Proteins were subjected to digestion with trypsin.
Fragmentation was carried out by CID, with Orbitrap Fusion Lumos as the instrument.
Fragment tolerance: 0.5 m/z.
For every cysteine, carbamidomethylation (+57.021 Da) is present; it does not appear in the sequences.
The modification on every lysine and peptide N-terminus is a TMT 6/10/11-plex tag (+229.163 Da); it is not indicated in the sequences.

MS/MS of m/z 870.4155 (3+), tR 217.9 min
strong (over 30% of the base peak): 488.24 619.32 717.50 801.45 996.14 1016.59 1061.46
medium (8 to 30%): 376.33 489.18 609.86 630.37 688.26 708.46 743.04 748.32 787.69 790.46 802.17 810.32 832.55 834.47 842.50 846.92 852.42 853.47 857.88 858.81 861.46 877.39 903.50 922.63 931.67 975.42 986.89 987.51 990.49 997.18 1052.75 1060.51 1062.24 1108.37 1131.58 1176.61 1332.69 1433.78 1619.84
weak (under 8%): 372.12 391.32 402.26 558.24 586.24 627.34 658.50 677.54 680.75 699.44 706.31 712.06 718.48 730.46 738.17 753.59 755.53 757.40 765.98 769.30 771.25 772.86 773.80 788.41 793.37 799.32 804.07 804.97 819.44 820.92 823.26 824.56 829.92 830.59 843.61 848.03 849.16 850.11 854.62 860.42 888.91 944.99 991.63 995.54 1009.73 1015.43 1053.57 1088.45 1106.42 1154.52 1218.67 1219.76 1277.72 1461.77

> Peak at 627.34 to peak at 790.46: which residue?
Peak-to-peak difference 163.12; matches tyrosine (Y), residue mass 163.06.

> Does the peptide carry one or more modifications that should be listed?
None to report.

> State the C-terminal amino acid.
Arginine [R].

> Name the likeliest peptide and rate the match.
GDPQYLLDSNTWIEEMPSER (prob. 99%)

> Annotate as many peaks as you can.
m/z 391.32: y3+
m/z 402.26: b2+
m/z 488.24: y4+
m/z 489.18: y4+ M+1
m/z 609.86: b9++
m/z 619.32: y5+
m/z 627.34: b4+
m/z 630.37: y10-H2O++
m/z 708.46: b11-H2O++
m/z 717.50: b11++
m/z 748.32: y6+
m/z 790.46: b5+
m/z 801.45: b12-H2O++
m/z 810.32: b12++
m/z 857.88: b13-H2O++
m/z 860.42: y7-NH3+
m/z 877.39: y7+
m/z 903.50: b6+
m/z 922.63: b14-H2O++
m/z 931.67: b14++
m/z 990.49: y8+
m/z 991.63: y8+ M+1
m/z 996.14: b15++
m/z 1016.59: b7+
m/z 1052.75: b16-H2O++
m/z 1061.46: b16++
m/z 1131.58: b8+
m/z 1176.61: y9+
m/z 1218.67: b9+
m/z 1219.76: b9+ M+1
m/z 1277.72: y10+
m/z 1332.69: b10+
m/z 1433.78: b11+
m/z 1619.84: b12+

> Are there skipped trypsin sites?
No site was missed.

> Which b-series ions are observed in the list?
b2, b4, b5, b6, b7, b8, b9, b10, b11, b12, b14, b15 and b16.